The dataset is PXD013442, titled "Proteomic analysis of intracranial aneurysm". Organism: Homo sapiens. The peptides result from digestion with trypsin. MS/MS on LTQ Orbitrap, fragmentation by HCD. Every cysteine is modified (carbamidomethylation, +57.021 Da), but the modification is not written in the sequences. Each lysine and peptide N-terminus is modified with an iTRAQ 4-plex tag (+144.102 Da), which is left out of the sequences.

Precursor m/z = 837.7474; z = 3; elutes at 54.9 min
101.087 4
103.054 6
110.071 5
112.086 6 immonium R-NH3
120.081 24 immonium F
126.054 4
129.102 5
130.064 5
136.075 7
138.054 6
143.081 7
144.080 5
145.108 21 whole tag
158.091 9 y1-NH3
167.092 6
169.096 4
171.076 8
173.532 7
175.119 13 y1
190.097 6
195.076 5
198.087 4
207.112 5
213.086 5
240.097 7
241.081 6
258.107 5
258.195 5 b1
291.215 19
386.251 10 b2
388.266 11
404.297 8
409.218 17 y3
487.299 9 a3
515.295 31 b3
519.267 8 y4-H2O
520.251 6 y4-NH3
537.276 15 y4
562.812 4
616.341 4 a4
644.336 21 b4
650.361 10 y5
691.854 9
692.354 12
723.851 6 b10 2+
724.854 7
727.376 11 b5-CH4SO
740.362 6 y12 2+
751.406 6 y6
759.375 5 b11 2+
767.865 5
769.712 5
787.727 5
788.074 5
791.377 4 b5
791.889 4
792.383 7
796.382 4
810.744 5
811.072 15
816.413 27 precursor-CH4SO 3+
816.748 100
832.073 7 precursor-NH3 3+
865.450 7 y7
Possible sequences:
- LQEEM[+15.9949]LQREEAENTLQSFR - 0.99
Precursor error: +0.4 ppm
Share of listed intensity explained: 46%
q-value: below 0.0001
From protein: Vimentin (VIM, P08670)
Neutral mass: 2510.220 Da